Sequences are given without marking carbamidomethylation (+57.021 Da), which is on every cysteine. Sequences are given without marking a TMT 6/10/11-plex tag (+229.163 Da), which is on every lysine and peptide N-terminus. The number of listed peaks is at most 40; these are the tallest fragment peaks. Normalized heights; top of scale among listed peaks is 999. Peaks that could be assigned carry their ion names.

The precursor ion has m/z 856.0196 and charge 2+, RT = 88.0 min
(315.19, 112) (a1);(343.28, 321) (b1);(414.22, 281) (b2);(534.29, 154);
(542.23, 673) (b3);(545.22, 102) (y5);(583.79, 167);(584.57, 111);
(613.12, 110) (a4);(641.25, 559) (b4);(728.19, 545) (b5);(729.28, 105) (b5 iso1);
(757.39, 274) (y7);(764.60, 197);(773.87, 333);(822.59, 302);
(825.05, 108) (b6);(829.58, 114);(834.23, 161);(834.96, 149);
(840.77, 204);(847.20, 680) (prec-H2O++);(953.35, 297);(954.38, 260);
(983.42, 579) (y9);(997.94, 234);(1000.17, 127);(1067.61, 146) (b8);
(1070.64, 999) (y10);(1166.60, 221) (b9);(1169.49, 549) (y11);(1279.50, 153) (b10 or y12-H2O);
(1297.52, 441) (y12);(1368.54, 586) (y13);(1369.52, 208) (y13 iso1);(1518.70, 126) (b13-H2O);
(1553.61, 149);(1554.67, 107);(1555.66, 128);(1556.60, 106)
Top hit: LAQVSPELVLASVR
Match confidence: very high, 99%
Mass error: +0.2 ppm
Bonds covered: 9 of 13
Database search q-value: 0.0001
Species: Mus musculus
Precursor neutral mass: 1710.025 Da
Stretches of unproven order: L10-R14

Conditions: The sample was prepared from Mus musculus. The peptides come from proteins digested with trypsin. These are CID spectra. The fragment scans are low resolution (about ±0.5 m/z).